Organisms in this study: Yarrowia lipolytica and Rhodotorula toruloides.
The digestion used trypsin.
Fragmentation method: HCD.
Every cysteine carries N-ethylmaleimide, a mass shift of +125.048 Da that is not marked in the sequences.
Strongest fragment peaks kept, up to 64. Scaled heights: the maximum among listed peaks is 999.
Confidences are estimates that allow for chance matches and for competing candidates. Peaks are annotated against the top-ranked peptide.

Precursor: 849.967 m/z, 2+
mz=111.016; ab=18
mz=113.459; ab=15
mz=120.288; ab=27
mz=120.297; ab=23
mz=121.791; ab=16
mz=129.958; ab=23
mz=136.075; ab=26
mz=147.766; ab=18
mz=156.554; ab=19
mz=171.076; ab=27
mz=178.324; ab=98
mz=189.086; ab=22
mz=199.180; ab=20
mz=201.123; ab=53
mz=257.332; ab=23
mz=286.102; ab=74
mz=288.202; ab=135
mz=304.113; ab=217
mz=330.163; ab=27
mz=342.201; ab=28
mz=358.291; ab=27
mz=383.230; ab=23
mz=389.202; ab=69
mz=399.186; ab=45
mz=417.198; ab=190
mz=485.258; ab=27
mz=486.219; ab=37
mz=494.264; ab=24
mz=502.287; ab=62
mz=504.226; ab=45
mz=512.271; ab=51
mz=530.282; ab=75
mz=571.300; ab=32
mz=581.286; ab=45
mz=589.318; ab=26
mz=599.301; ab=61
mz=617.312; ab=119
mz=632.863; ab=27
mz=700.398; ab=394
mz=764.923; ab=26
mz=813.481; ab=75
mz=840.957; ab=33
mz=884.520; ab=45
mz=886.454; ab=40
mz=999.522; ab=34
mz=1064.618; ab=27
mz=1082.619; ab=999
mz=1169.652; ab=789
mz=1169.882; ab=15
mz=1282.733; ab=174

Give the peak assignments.
m/z 1082.619: y10
m/z 1169.652: y11
m/z 700.398: y6
m/z 304.113: b3
m/z 417.198: b4
m/z 1282.733: y12
m/z 288.202: y2
m/z 617.312: b6
m/z 530.282: b5
m/z 813.481: y7
m/z 286.102: b3-H2O
m/z 389.202: a4
m/z 502.287: a5
m/z 599.301: b6-H2O
m/z 201.123: LS internal
m/z 512.271: b5-H2O
m/z 884.520: y8
m/z 399.186: b4-H2O
m/z 886.454: b9
m/z 840.957: precursor-H2O++
m/z 342.201: DLL internal
m/z 1064.618: y10-H2O
m/z 330.163: TDL internal
m/z 171.076: b2-H2O
m/z 632.863: y12-H2O++
m/z 589.318: a6
m/z 383.230: PTAI internal
m/z 189.086: b2

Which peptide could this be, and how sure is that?
STDLLSPTAIPLSDIR 99%

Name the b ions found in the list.
b2, b3, b4, b5, b6 and b9.

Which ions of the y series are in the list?
y2, y6, y7, y8, y10, y11 and y12.